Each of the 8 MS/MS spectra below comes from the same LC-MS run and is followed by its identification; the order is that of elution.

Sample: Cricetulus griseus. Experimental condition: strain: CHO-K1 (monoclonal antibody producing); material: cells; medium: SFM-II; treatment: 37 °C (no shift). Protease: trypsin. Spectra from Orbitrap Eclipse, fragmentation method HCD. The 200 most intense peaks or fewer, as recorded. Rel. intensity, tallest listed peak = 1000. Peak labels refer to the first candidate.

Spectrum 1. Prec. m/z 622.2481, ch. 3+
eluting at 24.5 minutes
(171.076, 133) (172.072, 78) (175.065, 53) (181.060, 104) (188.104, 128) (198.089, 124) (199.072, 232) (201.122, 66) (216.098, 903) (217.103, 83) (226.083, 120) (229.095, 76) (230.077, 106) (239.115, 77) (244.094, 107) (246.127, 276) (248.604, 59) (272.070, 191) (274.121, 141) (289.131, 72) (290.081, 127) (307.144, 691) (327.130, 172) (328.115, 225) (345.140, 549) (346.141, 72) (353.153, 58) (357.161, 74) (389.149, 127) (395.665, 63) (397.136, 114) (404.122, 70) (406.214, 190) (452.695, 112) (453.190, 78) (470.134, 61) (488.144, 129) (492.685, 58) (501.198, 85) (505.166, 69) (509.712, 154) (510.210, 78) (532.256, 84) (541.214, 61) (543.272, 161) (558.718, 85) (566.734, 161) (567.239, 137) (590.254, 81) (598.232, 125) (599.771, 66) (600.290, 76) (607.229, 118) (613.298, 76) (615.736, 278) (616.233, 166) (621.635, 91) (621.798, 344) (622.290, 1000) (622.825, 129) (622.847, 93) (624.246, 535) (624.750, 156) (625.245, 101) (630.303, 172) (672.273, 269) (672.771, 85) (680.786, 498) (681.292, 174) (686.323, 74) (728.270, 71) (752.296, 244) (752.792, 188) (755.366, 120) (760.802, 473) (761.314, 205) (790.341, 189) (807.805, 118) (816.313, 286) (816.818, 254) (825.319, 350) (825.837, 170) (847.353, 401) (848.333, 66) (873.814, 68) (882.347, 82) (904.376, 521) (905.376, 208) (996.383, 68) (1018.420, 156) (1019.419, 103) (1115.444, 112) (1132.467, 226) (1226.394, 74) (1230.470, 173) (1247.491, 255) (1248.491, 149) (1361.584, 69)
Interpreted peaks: y2 at 307.144; y3 at 406.214; y4 at 543.272; y5 at 630.303; y6 at 790.341; y6(2+) at 395.665; y7 at 847.353; y8 at 904.376; y8(2+) at 452.695; y9 at 1018.420; y9(2+) at 509.712; y10 at 1132.467; y10(2+) at 566.734; y11 at 1247.491; y11(2+) at 624.246; y12(2+) at 680.786; y13(2+) at 760.802; y14(2+) at 825.319; y15(2+) at 882.347; b2 at 216.098; b3 at 345.140; b4 at 505.166; y2-18 at 289.131; y9-17(2+) at 501.198; y10-17 at 1115.444; y11-17 at 1230.470; y11-17(2+) at 615.736; y12-17(2+) at 672.273; y13-17(2+) at 752.296; y14-18(2+) at 816.313; b2-18 at 198.089; b2-17 at 199.072; b3-18 at 327.130; b3-17 at 328.115; b4-17 at 488.144; a2 at 188.104; int. NG at 172.072; int. NE-18 at 226.083; int. NN at 229.095; int. DN at 230.077; int. NE at 244.094; int. C(+57.02)L-28 at 246.127; int. EC(+57.02)-18 at 272.070; int. C(+57.02)L at 274.121; int. EC(+57.02) at 290.081; int. C(+57.02)LD at 389.149; int. NEC(+57.02) at 404.122; b2 iso1 at 217.103; b3 iso1 at 346.141; y9(2+) iso1 at 510.210; y10(2+) iso1 at 567.239; y11-17(2+) iso1 at 616.233; y11(2+) iso1 at 624.750; y12-17(2+) iso1 at 672.771; y12(2+) iso1 at 681.292; y13-17(2+) iso1 at 752.792; y14-18(2+) iso1 at 816.818; y8 iso1 at 905.376; y9 iso1 at 1019.419; y11 iso1 at 1248.491
Peptide call: TNEC(+57.02)LDNNGGC(+57.02)SHVC(+57.02)K
Est. probability: 99%
Formula: C70H113N25O29S3
Calculated mass: 1863.7298 Da
Bond coverage: 14 of 15

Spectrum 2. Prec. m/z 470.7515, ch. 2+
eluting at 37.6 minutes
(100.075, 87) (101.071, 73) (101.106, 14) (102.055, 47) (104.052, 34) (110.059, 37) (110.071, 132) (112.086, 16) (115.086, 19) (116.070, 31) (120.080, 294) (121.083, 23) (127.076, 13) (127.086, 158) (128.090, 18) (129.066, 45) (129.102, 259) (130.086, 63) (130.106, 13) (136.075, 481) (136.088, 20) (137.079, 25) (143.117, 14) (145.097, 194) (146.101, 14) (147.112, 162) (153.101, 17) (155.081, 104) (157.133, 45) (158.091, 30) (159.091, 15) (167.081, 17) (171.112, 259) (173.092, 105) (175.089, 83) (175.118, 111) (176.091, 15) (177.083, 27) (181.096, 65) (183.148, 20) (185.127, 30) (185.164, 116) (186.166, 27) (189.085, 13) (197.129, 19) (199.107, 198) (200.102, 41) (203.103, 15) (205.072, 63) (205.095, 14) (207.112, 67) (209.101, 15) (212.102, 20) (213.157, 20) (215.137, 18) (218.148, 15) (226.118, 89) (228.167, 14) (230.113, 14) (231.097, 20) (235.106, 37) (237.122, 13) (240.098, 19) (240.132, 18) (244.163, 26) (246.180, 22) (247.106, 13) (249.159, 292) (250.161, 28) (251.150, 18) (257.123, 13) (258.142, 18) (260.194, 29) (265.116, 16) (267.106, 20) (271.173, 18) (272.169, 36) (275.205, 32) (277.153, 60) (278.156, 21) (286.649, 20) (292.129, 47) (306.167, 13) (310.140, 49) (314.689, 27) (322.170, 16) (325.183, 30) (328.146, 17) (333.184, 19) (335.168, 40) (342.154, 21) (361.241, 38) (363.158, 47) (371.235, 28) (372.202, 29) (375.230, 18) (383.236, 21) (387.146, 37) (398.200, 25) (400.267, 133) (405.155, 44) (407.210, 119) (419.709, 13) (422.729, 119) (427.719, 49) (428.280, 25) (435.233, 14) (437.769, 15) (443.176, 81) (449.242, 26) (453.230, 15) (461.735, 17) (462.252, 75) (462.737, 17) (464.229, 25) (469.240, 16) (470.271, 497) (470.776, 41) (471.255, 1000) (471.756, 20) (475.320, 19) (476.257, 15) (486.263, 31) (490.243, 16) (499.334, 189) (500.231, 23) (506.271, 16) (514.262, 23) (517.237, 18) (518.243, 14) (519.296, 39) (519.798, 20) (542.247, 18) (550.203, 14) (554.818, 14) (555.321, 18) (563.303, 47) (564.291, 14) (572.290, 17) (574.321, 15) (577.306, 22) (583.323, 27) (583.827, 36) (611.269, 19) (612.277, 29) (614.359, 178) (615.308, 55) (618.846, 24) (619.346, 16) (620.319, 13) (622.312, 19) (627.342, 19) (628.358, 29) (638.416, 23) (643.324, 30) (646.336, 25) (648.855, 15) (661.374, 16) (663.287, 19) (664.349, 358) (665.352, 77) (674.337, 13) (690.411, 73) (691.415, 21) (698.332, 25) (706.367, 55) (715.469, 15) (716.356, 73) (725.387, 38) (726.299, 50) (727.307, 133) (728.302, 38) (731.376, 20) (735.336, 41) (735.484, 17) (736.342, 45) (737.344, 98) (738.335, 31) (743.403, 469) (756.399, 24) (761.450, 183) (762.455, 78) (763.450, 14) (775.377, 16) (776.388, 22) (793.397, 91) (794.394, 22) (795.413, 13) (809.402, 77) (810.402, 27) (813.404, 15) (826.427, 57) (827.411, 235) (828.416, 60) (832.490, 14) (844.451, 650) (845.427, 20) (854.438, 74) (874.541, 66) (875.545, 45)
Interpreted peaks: y1 at 147.112; y2 at 260.194; y3 at 361.241; y5 at 563.303; y6 at 664.349; y7 at 827.411; b2 at 277.153; y1-18 at 129.102; y1-17 at 130.086; y6-18 at 646.336; y7-18 at 809.402; b6-18 at 663.287; b7-18 at 776.388; a2 at 249.159; imm(K) at 101.106; imm(Y) at 136.075; y1-18 iso1 at 130.106; imm(Y) iso1 at 137.079; a2 iso1 at 250.161; b2 iso1 at 278.156; y6 iso1 at 665.352; y7-18 iso1 at 810.402; y7 iso1 at 828.416
Peptide call: IYTSDTIK
Est. probability: 99%
Formula: C42H69N9O15
Calculated mass: 939.4913 Da
Bond coverage: 6 of 7

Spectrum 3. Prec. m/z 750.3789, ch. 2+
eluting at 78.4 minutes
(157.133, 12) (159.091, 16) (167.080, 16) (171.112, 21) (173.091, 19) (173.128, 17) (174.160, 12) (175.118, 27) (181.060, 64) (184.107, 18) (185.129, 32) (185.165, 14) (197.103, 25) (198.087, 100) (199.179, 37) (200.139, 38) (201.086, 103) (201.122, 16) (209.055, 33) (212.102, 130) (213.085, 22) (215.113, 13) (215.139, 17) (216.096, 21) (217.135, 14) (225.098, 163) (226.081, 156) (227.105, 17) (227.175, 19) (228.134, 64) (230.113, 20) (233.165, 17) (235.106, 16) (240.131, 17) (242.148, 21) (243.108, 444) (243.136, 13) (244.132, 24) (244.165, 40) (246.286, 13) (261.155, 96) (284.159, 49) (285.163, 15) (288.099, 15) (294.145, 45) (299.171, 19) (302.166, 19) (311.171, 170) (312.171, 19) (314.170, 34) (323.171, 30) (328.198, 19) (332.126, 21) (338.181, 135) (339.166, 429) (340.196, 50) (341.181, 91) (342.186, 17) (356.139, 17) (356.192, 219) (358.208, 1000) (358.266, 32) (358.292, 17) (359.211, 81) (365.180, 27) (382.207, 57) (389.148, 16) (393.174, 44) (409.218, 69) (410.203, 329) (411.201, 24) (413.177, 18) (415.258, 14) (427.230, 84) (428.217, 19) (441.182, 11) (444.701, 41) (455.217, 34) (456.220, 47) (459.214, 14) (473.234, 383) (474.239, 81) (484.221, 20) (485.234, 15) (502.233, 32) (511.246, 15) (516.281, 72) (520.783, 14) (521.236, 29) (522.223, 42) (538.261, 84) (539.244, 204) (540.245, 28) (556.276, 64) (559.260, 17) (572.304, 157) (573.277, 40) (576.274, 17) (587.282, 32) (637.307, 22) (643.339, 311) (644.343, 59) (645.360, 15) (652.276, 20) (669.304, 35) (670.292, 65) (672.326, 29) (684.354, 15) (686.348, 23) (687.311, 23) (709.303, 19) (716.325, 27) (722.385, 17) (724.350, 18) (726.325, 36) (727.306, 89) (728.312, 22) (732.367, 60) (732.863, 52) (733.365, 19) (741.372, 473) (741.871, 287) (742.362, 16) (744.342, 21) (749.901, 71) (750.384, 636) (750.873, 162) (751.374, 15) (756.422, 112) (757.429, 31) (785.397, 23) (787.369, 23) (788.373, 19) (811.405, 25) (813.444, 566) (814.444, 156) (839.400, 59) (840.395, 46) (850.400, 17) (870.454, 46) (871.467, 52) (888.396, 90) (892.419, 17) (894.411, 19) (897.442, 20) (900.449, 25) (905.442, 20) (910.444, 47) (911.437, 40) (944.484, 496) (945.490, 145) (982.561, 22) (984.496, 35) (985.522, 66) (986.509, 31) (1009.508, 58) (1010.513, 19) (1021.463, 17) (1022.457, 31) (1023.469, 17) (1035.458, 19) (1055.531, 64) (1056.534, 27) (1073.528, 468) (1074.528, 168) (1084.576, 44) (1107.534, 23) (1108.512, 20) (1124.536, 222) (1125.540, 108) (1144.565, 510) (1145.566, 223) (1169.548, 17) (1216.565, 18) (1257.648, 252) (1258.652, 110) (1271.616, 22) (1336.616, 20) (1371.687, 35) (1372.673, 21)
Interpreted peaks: y2 at 261.155; y3 at 358.208; y4 at 473.234; y5 at 572.304; y6 at 643.339; y7 at 756.422; y8 at 813.444; y9 at 944.484; y10 at 1073.528; y11 at 1144.565; y12 at 1257.648; y13 at 1371.687; y13(2+) at 686.348; b2 at 243.108; b3 at 356.192; b4 at 427.230; b5 at 556.276; b6 at 687.311; y3-18 at 340.196; y3-17 at 341.181; b2-18 at 225.098; b2-17 at 226.081; b3-18 at 338.181; b3-17 at 339.166; b4-18 at 409.218; b4-17 at 410.203; b5-18 at 538.261; b5-17 at 539.244; b6-18 at 669.304; b7-18 at 726.325; b7-17 at 727.306; b8-18 at 839.400; b9-18 at 910.444; b10-18 at 1009.508; b11-18 at 1124.536; b13-17 at 1336.616; a2 at 215.113; a3 at 328.198; precursor-18(2+) at 741.372; int. LA-28 at 157.133; int. GL at 171.112; int. AE-28 at 173.091; int. PN-28 at 184.107; int. LA at 185.129; int. NL-28 at 200.139; int. AE at 201.086; int. PN at 212.102; int. DP at 213.085; int. NL at 228.134; int. GLA at 242.148; int. NLA at 299.171; int. LAE at 314.170; int. AEM at 332.126; int. AEMG at 389.148; y3-17 iso1 at 342.186; y3 iso1 at 359.211; y4 iso1 at 474.239; b5-17 iso1 at 540.245; y6 iso1 at 644.343; b7-17 iso1 at 728.312; precursor-18(2+) iso1 at 741.871; y7 iso1 at 757.429; y8 iso1 at 814.444; y9 iso1 at 945.490; b10-18 iso1 at 1010.513; y10 iso1 at 1074.528; b11-18 iso1 at 1125.540; y11 iso1 at 1145.566; y12 iso1 at 1258.652
Peptide call: QNLAEMGLAVDPNK
Est. probability: 99%
Formula: C63H106N18O22S
Calculated mass: 1498.7450 Da
Bond coverage: 12 of 13

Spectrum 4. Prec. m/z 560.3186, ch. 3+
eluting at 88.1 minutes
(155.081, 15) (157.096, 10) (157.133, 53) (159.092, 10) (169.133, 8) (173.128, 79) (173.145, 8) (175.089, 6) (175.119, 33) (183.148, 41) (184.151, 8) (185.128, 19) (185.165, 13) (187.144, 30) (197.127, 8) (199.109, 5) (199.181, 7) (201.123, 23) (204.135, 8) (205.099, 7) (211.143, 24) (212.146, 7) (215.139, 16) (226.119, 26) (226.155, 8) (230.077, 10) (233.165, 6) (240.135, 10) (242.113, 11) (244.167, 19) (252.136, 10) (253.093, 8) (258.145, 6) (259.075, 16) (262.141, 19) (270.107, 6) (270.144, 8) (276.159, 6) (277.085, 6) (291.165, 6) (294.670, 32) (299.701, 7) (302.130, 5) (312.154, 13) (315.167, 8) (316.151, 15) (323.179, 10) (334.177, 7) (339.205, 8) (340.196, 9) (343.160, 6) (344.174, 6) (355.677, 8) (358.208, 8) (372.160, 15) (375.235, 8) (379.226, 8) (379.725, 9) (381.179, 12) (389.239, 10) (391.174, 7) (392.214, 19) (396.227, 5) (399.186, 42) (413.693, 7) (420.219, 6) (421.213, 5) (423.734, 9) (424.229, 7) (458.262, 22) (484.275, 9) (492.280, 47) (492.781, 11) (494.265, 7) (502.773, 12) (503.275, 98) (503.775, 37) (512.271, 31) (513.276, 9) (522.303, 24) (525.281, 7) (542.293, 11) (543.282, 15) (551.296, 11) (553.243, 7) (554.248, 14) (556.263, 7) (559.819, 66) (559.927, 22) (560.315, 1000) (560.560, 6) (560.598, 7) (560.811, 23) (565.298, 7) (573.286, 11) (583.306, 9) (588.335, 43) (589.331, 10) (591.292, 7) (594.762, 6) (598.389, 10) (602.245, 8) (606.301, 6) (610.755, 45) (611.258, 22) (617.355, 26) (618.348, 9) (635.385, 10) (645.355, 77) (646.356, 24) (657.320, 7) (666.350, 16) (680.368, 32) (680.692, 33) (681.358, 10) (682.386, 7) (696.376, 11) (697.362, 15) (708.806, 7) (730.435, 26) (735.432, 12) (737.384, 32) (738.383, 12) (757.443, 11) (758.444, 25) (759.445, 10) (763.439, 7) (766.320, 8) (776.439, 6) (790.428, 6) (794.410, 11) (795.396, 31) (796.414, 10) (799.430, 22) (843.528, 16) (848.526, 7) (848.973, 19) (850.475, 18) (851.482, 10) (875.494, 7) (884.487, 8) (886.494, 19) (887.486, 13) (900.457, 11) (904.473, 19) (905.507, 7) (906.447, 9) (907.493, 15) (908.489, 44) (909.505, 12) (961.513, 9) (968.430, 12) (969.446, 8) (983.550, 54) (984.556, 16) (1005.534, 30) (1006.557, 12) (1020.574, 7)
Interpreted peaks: y2 at 204.135; y3 at 291.165; y4 at 392.214; y6 at 588.335; y6(2+) at 294.670; y7 at 645.355; y7(2+) at 323.179; y8 at 758.444; y8(2+) at 379.725; y10 at 886.494; y11 at 983.550; y11(2+) at 492.280; b2 at 185.128; b6 at 583.306; b9 at 850.475; b6-18 at 565.298; a2 at 157.133; precursor(3+) at 560.315; int. PGA at 226.119; int. PAT-18 at 252.136; int. PAT at 270.144; int. IPGA at 339.205; int. PGALG at 396.227; int. PATE at 399.186; int. PATEI at 512.271; y11(2+) iso1 at 492.781; int. PATEI iso1 at 513.276; y7 iso1 at 646.356; y8 iso1 at 759.445; b9 iso1 at 851.482; y11 iso1 at 984.556
Peptide call: ALPATEIPGALGPVTSGK
Est. probability: 99%
Formula: C75H127N19O24
Calculated mass: 1677.9301 Da
Bond coverage: 11 of 17
From protein: Ribosomal L1 domain-containing protein 1 (Rsl1d1, G3GWL7)
Taxon: Cricetulus griseus

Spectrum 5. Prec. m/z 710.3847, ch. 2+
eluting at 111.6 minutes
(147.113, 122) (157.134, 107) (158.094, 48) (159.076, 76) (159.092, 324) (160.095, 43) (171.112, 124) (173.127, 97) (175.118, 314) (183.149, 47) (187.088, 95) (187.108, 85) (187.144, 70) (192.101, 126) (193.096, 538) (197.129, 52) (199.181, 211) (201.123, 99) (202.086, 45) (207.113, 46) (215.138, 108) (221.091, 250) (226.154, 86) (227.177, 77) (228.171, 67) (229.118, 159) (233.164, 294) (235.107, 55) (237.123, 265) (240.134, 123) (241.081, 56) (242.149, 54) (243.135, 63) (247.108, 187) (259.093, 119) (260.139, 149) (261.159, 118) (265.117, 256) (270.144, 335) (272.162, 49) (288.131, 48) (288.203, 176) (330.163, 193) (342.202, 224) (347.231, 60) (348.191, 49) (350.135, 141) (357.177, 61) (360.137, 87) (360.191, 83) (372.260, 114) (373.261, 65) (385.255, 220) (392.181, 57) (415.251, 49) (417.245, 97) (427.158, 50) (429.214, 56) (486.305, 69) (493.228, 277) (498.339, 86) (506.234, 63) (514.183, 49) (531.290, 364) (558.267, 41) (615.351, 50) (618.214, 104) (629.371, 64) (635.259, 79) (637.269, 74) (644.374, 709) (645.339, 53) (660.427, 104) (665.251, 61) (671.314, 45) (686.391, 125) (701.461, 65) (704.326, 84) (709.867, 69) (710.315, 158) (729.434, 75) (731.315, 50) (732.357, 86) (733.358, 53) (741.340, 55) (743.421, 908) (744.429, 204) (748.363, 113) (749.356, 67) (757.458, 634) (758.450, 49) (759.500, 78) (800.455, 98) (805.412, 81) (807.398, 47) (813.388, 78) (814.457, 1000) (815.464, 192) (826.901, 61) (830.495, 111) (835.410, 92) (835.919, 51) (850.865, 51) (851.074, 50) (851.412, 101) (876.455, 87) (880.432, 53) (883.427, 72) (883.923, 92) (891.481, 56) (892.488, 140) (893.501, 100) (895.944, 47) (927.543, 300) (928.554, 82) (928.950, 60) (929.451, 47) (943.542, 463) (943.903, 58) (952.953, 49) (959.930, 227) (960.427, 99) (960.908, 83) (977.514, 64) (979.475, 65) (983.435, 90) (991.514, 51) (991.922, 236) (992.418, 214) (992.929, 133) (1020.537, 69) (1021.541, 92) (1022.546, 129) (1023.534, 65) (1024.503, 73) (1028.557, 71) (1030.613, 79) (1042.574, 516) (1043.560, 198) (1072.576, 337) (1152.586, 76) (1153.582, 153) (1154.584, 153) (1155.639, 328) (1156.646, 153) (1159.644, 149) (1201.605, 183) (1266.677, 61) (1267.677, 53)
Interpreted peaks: y1 at 175.118; y2 at 288.203; y3 at 385.255; y4 at 498.339; y7 at 743.421; y8 at 814.457; y9 at 927.543; y10 at 1042.574; b2 at 265.117; b4 at 493.228; y1-17 at 158.094; b2-18 at 247.108; b3-18 at 360.191; a2 at 237.123; int. LAG at 242.149; int. TLD at 330.163; int. LDL at 342.202; int. DLAG at 357.177; y7 iso1 at 744.429; y8 iso1 at 815.464; y9 iso1 at 928.554
Peptide call: YTLDLAGGMLPLR
Est. probability: 99%
Formula: C64H106N16O18S
Calculated mass: 1418.7592 Da
Bond coverage: 9 of 12
From protein: AT hook containing transcription factor 1 (Ahctf1, A0A8C2MCJ9)
Taxon: Cricetulus griseus
Probably co-isolated: GYEEWLLNEIR (2+, m/z 711.35): b2 at 221.091; b3 at 350.135; y3 at 417.245; y4 at 531.290; y5 at 644.374; b5 at 665.251; y6 at 757.458; y8 at 1072.576

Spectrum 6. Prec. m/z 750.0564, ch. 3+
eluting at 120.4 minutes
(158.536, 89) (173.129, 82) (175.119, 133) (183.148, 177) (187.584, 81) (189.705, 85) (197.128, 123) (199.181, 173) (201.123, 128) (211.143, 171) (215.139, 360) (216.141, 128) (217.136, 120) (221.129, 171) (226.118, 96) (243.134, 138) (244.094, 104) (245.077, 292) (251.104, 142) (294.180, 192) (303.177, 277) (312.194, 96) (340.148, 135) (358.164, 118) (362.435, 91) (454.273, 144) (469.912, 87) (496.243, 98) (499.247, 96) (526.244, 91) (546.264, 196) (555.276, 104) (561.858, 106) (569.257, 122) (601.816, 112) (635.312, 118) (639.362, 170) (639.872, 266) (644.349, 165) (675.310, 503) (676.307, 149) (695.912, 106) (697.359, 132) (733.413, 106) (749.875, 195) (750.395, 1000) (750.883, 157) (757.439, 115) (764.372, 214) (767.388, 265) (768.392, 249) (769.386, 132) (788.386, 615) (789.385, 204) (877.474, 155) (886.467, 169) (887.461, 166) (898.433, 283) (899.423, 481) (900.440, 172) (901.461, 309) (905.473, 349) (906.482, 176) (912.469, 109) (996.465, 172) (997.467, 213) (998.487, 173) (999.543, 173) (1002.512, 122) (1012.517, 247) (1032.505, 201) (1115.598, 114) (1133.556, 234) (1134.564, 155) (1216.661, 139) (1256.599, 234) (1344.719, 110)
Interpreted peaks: y1 at 175.119; y2 at 303.177; y4 at 546.264; y5 at 675.310; y6 at 788.386; y7 at 901.461; y8 at 1032.505; y9 at 1133.556; b9 at 905.473; b10 at 1002.512; b11 at 1115.598; b12 at 1216.661; a9 at 877.474; int. PLT-18 at 294.180; int. PLT at 312.194; y6 iso1 at 789.385; b9 iso1 at 906.482; y9 iso1 at 1134.564
Peptide call: TKDSGLFGVPLTMLLEQDQR
Est. probability: 99%
Formula: C98H162N26O32S
Calculated mass: 2247.1569 Da
Bond coverage: 10 of 19

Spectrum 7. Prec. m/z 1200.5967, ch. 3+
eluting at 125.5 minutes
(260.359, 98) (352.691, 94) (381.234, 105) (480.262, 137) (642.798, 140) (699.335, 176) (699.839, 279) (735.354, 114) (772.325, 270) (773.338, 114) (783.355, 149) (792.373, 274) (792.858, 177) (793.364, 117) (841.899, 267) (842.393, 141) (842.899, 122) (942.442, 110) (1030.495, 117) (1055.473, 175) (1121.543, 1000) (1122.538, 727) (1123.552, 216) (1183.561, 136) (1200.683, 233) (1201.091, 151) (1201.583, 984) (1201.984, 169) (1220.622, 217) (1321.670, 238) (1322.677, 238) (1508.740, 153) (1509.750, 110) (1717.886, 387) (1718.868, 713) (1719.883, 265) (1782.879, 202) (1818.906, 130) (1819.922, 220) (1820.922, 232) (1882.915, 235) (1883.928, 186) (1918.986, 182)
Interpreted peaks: y9 at 1121.543; y10 at 1220.622; y11 at 1321.670; y14 at 1717.886; y15 at 1818.906; b7 at 772.325; b10 at 1055.473; b12(2+) at 642.798; b13(2+) at 699.335; b15(2+) at 792.373; b16(2+) at 841.899; b18 at 1882.915; b15-18(2+) at 783.355; b31-17(2+) at 1718.868; b13(2+) iso1 at 699.839; b16(2+) iso1 at 842.393; b16(2+) iso2 at 842.899; y9 iso1 at 1122.538; y9 iso2 at 1123.552; y11 iso1 at 1322.677; y15 iso1 at 1819.922; y15 iso2 at 1820.922; b18 iso1 at 1883.928
Peptide call: RQEGDGEPSVTQIADVVTPLWTVPYSEQLEQK
Est. probability: 90%
Formula: C158H247N41O55
Calculated mass: 3598.7791 Da
Bond coverage: 11 of 31
From protein: tRNA (uracil-5-)-methyltransferase homolog A (Trmt2a, G3HEQ2)
Taxon: Cricetulus griseus

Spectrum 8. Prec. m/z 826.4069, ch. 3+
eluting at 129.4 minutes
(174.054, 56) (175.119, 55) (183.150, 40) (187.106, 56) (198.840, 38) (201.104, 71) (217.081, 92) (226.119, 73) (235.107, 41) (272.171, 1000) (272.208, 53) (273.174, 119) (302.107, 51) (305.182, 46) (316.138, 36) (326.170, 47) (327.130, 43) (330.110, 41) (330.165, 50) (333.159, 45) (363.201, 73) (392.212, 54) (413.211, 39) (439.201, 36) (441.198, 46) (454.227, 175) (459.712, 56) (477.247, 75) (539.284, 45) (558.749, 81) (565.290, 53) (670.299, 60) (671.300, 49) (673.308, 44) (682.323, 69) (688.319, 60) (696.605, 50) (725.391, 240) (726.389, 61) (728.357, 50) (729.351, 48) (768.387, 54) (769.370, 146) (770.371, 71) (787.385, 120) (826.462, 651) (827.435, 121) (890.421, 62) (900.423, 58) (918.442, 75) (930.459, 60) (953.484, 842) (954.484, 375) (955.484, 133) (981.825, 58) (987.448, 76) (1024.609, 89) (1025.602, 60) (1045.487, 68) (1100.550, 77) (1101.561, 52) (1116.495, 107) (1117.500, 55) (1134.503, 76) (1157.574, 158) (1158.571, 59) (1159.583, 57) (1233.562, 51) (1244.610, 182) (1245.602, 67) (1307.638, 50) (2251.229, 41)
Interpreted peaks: y1 at 175.119; y2 at 272.171; y6 at 725.391; y6(2+) at 363.201; y8 at 953.484; y8(2+) at 477.247; y9 at 1100.550; y10 at 1157.574; y11 at 1244.610; y13-17(2+) at 728.357; b4-18 at 454.227; int. VS at 187.106; int. SE at 217.081; int. PQ at 226.119; int. LDP at 326.170; int. PMPQLD at 682.323; y2 iso1 at 273.174; y6 iso1 at 726.389; y8 iso1 at 954.484; y8 iso2 at 955.484; y9 iso1 at 1101.561; y10 iso1 at 1158.571; y10 iso2 at 1159.583
Peptide call: QTELVTVM(+15.99)SEVSGFPMPQLDPR
Est. probability: 90%
Formula: C107H173N27O36S2
Calculated mass: 2476.1978 Da
Bond coverage: 7 of 21